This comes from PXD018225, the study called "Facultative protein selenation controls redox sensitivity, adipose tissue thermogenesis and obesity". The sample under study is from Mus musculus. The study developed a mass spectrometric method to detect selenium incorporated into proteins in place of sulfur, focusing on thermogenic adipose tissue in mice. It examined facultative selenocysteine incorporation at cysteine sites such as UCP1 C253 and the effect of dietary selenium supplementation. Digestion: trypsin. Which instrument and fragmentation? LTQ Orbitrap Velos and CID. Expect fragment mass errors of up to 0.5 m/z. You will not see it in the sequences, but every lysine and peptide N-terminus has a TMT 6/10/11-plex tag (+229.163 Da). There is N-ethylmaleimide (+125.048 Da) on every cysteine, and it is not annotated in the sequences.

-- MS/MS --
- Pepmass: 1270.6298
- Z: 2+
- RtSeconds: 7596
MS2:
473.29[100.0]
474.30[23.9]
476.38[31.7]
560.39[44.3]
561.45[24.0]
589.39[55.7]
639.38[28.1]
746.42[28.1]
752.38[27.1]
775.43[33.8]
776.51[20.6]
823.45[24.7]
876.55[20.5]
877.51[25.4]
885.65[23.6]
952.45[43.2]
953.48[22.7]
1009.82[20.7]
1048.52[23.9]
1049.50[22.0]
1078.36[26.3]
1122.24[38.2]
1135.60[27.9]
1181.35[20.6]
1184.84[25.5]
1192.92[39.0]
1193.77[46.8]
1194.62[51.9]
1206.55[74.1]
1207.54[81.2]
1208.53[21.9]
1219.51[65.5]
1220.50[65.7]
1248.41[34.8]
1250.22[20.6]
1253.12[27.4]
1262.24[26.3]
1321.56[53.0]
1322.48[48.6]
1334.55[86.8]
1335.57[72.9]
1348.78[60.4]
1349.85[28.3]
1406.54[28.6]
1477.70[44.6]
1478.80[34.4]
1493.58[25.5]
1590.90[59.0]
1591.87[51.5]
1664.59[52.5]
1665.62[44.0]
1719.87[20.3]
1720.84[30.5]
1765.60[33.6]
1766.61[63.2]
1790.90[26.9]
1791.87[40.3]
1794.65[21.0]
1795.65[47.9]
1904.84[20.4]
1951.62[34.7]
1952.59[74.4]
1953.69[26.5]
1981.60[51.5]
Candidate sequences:
#1 VFIWTCDDASGNMWSPK, probability 0.99
Chemical formula: C110[13C]8H172N24[15N]2O32S2
Monoisotopic mass: 2539.2281 Da
Precursor error: +6.6 ppm
Matched intensity: 41%
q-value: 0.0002
Protein match: Protein SEC13 homolog (Sec13, Q9D1M0)
Species: Mus musculus
Measured neutral mass: 2539.245 Da
Annotated peaks:
473.29,y2 +PK
560.39,y3 +S
746.42,y4 +W
877.51,y5 +M
1048.52,y7 +GN
1135.60,y8 +S
1206.55,y9 +A
1321.56,y10 +D
1664.59,y12 +CD
1765.60,y13 +T
1951.62,y14 +W
476.38,b2 +VF
589.39,b3 +I
775.43,b4 +W
876.55,b5 +T
1219.51,b7 +CD
1334.55,b8 +D
1794.65,b13
474.30,y2 isotope
776.51,b4 isotope
1322.48,y10 isotope
1335.57,b8 isotope
1665.62,y12 isotope